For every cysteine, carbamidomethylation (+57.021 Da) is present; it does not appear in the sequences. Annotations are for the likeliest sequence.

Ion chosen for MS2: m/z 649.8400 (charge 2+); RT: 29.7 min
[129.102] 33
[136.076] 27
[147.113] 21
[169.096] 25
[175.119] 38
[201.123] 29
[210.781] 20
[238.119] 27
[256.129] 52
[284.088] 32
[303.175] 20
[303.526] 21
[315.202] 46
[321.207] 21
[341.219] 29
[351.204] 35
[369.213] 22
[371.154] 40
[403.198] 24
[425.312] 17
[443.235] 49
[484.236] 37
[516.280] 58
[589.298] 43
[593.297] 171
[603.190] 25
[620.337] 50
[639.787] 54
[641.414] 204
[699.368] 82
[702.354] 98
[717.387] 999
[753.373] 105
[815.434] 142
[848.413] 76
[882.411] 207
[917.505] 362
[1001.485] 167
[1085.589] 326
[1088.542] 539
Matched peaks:
y(1) +K: 147.113
y(3) +PA: 315.202
y(6) +GGS: 516.280
y(7) +W: 702.354
y(8) +L: 815.434
y(11) +SGE: 1088.542
y(12)^2+ +P: 593.297
b(5): 484.236
y(1)-18: 129.102
y(2)-17: 201.123
int. SPA-18: 238.119
int. SPA: 256.129
int. PSGE: 371.154
Candidates, best first:
* IPSGELWGGSPAK - 99%
Explained intensity: 30%
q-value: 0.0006
Residues the ladder does not order: S3-E5, G8-S10, P11-A12

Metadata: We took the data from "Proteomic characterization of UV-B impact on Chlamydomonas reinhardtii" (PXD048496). The sample derives from Chlamydomonas reinhardtii. Sample conditions: material: cells, membrane-enriched pellet; treatment: control (UV-B blocked); time: 16 h; medium: High Salt Medium. Cleaved with trypsin. Instrument = Q Exactive HF.